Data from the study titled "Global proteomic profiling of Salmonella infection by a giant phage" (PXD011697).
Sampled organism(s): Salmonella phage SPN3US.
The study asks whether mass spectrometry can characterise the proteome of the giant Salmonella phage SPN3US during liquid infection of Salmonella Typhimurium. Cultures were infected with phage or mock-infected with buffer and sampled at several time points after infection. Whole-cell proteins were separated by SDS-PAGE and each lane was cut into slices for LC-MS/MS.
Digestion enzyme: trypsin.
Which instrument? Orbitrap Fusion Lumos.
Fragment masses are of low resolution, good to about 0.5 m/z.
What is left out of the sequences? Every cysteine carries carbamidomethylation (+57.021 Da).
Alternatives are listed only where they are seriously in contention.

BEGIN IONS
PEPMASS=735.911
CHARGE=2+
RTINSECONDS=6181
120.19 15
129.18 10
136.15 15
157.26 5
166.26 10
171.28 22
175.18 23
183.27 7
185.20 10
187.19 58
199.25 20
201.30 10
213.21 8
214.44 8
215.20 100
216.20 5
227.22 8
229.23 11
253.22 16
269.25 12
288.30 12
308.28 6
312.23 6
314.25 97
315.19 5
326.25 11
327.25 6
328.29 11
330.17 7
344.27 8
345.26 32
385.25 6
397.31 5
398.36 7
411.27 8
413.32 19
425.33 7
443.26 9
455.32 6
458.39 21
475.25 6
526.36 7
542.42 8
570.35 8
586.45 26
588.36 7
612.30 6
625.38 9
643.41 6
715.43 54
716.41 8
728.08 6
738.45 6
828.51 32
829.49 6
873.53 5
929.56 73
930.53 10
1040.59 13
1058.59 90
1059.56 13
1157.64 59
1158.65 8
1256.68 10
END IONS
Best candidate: DVVVETLEQLGIR [99%]
Formula: C64H111N17O22 | Intensity explained: 72% | Bonds covered: 11 of 12 | Order not shown by the fragments: D1-V2
Interpreted peaks:
y1 +R 175.18
y2 +I 288.30
y3 +G 345.26
y4 +L 458.39
y5 +Q 586.45
y6 +E 715.43
y7 +L 828.51
y8 +T 929.56
y9 +E 1058.59
y10 +V 1157.64
y11 +V 1256.68
b2 +DV 215.20
b3 +V 314.25
b4 +V 413.32
b5 +E 542.42
b6 +T 643.41
y1-H2O 157.26
y3-NH3 328.29
y9-H2O 1040.59
y10-H2O++ 570.35
b6-H2O 625.38
b7-H2O 738.45
a2 187.19
a4 385.25
y6 isotope 716.41
y7 isotope 829.49
y8 isotope 930.53
y9 isotope 1059.56
y10 isotope 1158.65